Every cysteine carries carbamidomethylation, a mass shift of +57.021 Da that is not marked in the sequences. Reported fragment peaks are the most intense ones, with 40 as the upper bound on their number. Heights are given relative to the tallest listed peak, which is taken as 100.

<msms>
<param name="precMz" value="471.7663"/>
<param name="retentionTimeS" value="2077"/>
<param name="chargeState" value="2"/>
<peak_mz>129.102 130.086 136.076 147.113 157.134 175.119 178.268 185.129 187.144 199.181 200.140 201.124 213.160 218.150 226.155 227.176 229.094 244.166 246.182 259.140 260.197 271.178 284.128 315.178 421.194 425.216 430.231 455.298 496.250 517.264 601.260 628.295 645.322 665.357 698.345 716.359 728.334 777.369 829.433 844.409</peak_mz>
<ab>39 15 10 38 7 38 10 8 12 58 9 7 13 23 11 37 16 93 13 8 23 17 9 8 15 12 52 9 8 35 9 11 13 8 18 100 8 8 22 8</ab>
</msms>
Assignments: [(147.113, "y1 +K"), (218.150, "y2 +A"), (430.231, "y4 +PD"), (517.264, "y5 +S"), (645.322, "y6 +Q"), (716.359, "y7 +A"), (227.176, "b2 +IL"), (129.102, "y1-H2O"), (130.086, "y1-NH3"), (200.140, "y2-H2O"), (201.124, "y2-NH3"), (628.295, "y6-NH3"), (698.345, "y7-H2O"), (199.181, "a2"), (157.134, "internal-LA-CO"), (185.129, "internal-LA")]
Ranking: {"ILAQSPDAK": 0.99}
PTMs: none; Share of listed intensity explained: 55%; Backbone bonds with an ion: 6 of 8; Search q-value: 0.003; Neutral mass: 941.518 Da

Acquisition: Recorded for this sample: organism: Cuerna striata; material: spermatostyles (pooled from several males); extract: SDS-PAGE gel slice, in-gel tryptic digest; fraction: gel slice 3. The protease here was trypsin. MS/MS acquired on Orbitrap Fusion Lumos.